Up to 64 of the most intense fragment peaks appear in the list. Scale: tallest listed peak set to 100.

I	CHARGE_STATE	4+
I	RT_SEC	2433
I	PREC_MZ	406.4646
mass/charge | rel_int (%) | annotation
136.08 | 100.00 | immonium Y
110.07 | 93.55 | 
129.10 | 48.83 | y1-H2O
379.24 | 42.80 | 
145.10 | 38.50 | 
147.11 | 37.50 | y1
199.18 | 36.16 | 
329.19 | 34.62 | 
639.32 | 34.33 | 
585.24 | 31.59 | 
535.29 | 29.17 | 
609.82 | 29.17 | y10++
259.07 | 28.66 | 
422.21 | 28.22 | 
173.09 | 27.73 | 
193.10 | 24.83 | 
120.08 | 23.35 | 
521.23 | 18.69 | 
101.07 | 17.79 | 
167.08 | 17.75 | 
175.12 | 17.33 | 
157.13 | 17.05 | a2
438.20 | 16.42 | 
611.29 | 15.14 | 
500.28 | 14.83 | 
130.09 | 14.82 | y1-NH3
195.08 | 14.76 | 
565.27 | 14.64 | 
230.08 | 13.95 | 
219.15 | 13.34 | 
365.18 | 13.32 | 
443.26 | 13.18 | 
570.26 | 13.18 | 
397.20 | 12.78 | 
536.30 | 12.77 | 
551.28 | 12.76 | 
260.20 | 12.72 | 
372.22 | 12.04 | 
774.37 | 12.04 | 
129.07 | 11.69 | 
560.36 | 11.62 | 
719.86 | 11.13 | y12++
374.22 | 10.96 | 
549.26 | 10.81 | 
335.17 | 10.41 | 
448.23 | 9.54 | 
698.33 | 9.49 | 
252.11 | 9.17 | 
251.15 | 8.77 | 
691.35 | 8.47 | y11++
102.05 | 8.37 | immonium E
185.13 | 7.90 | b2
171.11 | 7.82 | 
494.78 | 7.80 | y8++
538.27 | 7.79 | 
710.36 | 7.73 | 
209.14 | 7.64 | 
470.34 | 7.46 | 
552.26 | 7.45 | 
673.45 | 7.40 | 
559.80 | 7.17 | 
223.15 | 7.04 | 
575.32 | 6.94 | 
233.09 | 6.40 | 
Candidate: IAGYTEDEKREIAK
Conf.: high, 90%
PTMs: none
Theoretical neutral mass: 1621.8312 Da
Mass error: -1.1 ppm
Cleavages seen: 5 of 13
Another precursor seems to contribute: NHPVYYAGPAK/3 at m/z 406.21, with 252.11 -> b2 | 372.22 -> y4 | 443.26 -> y5 | 448.23 -> b4 | 611.29 -> b5

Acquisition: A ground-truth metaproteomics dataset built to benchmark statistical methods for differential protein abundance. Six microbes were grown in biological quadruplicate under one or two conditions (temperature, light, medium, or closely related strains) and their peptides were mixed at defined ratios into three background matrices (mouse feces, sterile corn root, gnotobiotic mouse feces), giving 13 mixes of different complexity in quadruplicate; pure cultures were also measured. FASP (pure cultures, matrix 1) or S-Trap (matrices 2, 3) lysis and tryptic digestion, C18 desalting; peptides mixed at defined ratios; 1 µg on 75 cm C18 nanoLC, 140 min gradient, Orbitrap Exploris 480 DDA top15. The digesting enzyme was trypsin. The instrument in this experiment was Orbitrap Exploris 480; ions were fragmented by HCD.